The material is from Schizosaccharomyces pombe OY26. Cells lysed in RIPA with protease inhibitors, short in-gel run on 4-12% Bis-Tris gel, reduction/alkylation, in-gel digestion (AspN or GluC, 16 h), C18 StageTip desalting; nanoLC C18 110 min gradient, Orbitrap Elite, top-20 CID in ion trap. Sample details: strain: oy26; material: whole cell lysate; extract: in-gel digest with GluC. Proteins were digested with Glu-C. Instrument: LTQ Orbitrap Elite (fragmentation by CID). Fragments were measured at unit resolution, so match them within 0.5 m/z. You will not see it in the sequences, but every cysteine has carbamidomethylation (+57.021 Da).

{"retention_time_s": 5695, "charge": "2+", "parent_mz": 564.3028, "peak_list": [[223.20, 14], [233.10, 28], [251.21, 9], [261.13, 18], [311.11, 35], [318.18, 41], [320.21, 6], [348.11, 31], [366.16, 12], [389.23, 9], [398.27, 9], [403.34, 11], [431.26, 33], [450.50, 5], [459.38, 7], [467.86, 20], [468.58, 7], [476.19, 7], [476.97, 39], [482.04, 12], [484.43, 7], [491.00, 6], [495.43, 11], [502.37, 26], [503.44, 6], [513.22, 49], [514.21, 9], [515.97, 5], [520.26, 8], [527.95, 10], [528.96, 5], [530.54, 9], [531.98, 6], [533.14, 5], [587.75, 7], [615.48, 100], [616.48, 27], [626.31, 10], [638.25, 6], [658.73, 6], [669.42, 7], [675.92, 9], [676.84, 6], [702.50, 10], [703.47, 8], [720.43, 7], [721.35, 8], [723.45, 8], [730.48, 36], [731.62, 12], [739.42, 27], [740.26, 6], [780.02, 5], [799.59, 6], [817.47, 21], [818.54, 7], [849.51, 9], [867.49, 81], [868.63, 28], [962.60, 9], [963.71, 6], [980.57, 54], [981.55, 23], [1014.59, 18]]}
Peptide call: LFKLLDSYE
Chance of being right: 99%
Mods: none | Theoretical neutral mass: 1126.5910 Da | Bonds covered: 8 of 8 | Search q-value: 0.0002 | Source protein: Nucleoporin nsp1 (nsp1, Q10168) | Position in protein: 494-502 | Observed mass: 1126.591 Da | Order not fixed by the main ion series: none
Peak annotations: 233.10 is a2; 261.13 is b2; 311.11 is y2; 389.23 is b3; 398.27 is y3; 484.43 is b4-H2O; 502.37 is b4; 503.44 is b4 iso1; 513.22 is y4; 514.21 is y4 iso1; 615.48 is b5; 616.48 is b5 iso1; 626.31 is y5; 702.50 is a6; 721.35 is y6-H2O; 730.48 is b6; 731.62 is b6 iso1; 739.42 is y6; 740.26 is y6 iso1; 799.59 is b7-H2O; 817.47 is b7; 818.54 is b7 iso1; 849.51 is y7-H2O; 867.49 is y7; 868.63 is y7 iso1; 962.60 is b8-H2O; 963.71 is b8-H2O iso1; 980.57 is b8; 981.55 is b8 iso1; 1014.59 is y8